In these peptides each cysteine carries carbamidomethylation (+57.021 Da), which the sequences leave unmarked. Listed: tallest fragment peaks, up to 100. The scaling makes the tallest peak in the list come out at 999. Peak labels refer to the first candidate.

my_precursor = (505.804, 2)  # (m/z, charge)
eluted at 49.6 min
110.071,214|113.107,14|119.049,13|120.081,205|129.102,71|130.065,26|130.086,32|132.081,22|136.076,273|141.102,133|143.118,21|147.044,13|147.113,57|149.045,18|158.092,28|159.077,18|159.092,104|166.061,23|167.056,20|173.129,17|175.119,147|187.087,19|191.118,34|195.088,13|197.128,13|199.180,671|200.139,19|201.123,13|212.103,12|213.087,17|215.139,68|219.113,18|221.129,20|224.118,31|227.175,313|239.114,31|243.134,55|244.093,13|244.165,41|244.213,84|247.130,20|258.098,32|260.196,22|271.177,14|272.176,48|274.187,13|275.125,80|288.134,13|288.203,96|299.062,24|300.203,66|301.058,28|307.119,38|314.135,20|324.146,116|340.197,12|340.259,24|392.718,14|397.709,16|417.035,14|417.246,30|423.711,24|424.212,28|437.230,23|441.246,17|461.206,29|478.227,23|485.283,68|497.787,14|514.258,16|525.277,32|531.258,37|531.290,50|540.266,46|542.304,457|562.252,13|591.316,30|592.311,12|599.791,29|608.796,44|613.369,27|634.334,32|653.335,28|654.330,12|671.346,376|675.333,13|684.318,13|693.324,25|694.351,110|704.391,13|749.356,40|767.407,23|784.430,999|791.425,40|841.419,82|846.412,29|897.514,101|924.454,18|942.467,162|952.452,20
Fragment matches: 175.119 -> y1, 274.187 -> y2, 485.283 -> y4, 542.304 -> y5, 671.346 -> y6, 784.430 -> y7, 392.718 -> y7(2+), 897.514 -> y8, 227.175 -> b2, 340.259 -> b3, 158.092 -> y1-17, 525.277 -> y5-17, 653.335 -> y6-18, 767.407 -> y7-17, 199.180 -> a2, 212.103 -> int. PN, 215.139 -> int. LE-28, 243.134 -> int. LE
Sequence: IILEGPNVR, 99%
Mods: none
Elemental formula: C45H79N13O13
Calculated mass: 1009.5920 Da
Bond coverage: 7 of 8
From protein: Coatomer subunit gamma (EHI_012500, A0A8U0WP21)
Organism: Entamoeba histolytica
Precursor neutral mass: 1009.593 Da
Residues whose order the peaks leave open: P6-N7

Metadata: Species sampled: Entamoeba histolytica HM-1:IMSS. Sample details: strain: HM-1:IMSS; material: trophozoites; genotype: empty vector (pEhEx-HA mock); treatment: DSP crosslinking; medium: BIS medium; extract: anti-HA co-immunoprecipitation eluate. Digestion: trypsin. Data were collected on Orbitrap Fusion Lumos.